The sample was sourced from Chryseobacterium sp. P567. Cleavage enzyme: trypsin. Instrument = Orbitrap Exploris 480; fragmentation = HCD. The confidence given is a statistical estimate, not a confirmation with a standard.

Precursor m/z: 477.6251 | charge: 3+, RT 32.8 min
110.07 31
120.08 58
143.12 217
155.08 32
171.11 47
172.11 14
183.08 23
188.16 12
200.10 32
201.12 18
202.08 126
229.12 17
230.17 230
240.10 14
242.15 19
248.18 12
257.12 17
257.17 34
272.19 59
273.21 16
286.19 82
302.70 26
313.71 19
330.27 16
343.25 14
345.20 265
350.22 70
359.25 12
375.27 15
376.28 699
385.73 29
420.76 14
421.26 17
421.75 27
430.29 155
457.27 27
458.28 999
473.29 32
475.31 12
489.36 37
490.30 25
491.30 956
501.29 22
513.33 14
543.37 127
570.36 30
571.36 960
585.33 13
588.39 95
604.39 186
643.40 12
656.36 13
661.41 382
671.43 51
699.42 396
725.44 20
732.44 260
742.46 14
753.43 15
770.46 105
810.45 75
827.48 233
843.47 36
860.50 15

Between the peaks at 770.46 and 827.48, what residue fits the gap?
Gap of 57.02 observed, consistent with residue mass 57.02 for glycine (G).

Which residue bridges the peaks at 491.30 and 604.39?
Observed difference: 113.09. Matching residue: leucine or isoleucine (L/I). Residue mass: 113.08.

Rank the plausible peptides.
* [TMT6plex]-DLIQAGLDK[TMT6plex]	confident

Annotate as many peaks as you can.
internal GL-CO 143.12, internal GL 171.11, internal QA-CO 172.11, internal QA 200.10, internal LD-CO 201.12, internal LD 229.12, intact tag 230.17, internal IQ 242.15, internal QAG 257.12, y3 2+ 302.70, b1 345.20, y1-NH3 359.25, y1 376.28, y6-H2O 2+ 421.75, a2 430.29, b2 458.28, y2-H2O 473.29, y2 491.30, a3 543.37, b3 571.36, y3 604.39, y4-H2O 643.40, y4 661.41, a4 671.43, b4 699.42, y5 732.44, a5 742.46, b5-NH3 753.43, b5 770.46, b6-NH3 810.45, b6 827.48, y6-NH3 843.47, y6 860.50

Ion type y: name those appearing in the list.
y1, y2, y3, y4, y5 and y6.